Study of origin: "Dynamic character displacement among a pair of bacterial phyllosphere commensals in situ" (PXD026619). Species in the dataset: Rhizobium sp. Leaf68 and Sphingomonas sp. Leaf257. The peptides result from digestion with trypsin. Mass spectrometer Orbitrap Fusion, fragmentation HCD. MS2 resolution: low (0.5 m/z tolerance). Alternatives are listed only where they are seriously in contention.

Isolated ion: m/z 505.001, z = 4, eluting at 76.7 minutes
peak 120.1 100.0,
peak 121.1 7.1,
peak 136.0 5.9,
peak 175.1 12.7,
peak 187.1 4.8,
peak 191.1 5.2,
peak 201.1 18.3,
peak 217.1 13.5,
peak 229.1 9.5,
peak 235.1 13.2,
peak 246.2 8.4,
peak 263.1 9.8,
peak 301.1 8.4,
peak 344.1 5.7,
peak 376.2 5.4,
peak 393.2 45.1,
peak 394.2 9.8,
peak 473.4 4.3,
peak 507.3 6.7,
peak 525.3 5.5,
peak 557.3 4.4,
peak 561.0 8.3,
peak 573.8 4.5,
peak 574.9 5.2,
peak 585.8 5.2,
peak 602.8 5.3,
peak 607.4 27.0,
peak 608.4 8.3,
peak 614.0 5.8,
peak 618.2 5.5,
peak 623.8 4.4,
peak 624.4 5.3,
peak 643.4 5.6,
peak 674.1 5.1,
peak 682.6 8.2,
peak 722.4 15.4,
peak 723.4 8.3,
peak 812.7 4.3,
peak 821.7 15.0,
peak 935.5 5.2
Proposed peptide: FDLDYHYKNVDTIFAR
Match probability: 99%
Runners-up: none in contention
Modified residues: none; Formula: C94H133N23O27; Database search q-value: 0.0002; Precursor neutral mass: 2015.975 Da
Peak labels: 175.1 is y1, 246.2 is y2, 393.2 is y3, 607.4 is y5, 722.4 is y6, 614.0 is y10(2+), 682.6 is y11(2+), 821.7 is y13(2+), 263.1 is b2, 229.1 is y2-NH3, 235.1 is a2, 120.1 is Imm-F, 136.0 is Imm-Y, 394.2 is y3 13C, 608.4 is y5 13C, 723.4 is y6 13C